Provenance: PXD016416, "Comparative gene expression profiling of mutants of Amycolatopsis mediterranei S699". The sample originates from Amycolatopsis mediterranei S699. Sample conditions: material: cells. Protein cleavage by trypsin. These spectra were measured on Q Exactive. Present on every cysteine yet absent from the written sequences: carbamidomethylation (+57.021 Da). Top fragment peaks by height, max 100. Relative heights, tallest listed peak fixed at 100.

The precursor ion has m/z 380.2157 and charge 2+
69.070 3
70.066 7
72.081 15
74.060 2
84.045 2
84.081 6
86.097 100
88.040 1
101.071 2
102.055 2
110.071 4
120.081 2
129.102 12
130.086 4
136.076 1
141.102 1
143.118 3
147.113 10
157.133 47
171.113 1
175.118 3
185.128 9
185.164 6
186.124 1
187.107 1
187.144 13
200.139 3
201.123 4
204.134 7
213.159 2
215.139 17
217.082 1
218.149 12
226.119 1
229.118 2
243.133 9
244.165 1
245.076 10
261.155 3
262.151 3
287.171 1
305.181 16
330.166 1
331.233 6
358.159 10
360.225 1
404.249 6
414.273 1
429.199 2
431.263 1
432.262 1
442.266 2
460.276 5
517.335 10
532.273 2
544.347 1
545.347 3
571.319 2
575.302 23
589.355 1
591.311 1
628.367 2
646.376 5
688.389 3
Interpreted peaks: [(147.113, "y1 +K"), (218.149, "y2 +A"), (331.233, "y3 +L"), (460.276, "y4 +E"), (575.302, "y5 +D"), (688.389, "y6 +L"), (185.128, "b2 +AL"), (429.199, "b4 +DE"), (129.102, "y1-H2O"), (130.086, "y1-NH3"), (200.139, "y2-H2O"), (201.123, "y2-NH3"), (442.266, "y4-H2O"), (157.133, "a2"), (215.139, "internal-EL-CO"), (217.082, "internal-DE-CO"), (229.118, "internal-LD"), (243.133, "internal-EL"), (245.076, "internal-DE"), (358.159, "internal-LDE"), (84.045, "Imm-E-H2O"), (84.081, "Imm-K-NH3"), (86.097, "Imm-L/I"), (88.040, "Imm-D"), (102.055, "Imm-E")]
Rank 1: ALDELAK, probability 99%
Chemical formula: C33H58N8O12
Calculated mass: 758.4174 Da
Precursor error: -0.8 ppm
Bonds covered: 6 of 6
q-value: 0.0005
From protein: N5,N10-methylenetetrahydromethanopterin reductase-related protein (RAM_12710, A0A9R0NUW0)
Organism: Amycolatopsis mediterranei
Measured neutral mass: 758.417 Da
Order not fixed by the main ion series: none